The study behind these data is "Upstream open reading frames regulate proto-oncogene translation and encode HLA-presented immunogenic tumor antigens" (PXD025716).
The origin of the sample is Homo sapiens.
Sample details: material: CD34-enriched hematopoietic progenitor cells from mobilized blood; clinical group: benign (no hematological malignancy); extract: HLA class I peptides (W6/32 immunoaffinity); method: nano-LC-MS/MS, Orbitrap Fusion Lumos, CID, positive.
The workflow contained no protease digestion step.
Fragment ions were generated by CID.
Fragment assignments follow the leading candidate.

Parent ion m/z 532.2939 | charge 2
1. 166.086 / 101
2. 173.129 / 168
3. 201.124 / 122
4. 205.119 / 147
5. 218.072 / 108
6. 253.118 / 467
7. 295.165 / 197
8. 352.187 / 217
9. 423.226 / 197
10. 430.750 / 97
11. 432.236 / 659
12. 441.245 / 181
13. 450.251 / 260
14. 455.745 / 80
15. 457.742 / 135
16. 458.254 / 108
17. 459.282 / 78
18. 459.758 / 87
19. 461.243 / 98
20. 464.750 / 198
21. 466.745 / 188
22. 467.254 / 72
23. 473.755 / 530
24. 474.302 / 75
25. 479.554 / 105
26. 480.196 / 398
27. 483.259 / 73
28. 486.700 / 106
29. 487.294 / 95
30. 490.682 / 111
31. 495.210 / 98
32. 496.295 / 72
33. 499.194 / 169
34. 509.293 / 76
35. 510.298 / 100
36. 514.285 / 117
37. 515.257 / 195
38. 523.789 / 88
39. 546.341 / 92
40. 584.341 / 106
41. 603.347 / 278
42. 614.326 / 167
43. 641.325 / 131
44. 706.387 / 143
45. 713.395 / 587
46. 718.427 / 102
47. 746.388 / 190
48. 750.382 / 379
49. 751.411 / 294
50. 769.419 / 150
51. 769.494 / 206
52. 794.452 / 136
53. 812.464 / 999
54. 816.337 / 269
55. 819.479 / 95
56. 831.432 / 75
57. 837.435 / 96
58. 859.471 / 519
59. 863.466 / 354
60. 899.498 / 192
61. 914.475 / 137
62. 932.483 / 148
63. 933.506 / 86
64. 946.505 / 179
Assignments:
205.119	y2
474.302	y4
603.347	y5
750.382	y6
863.466	y7
432.236	y7++
201.124	b2
461.243	b4
746.388	b6
859.471	b7
946.505	b8
473.755	b8++
464.750	b8-H2O++
173.129	a2
Rank 1: SLLM[Oxidation]ERLSV
How sure: 0.99
Not ruled out: nothing close
Chemical formula: C45H82N12O15S
Bonds covered: 7 of 8
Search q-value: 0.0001
Precursor neutral mass: 1062.573 Da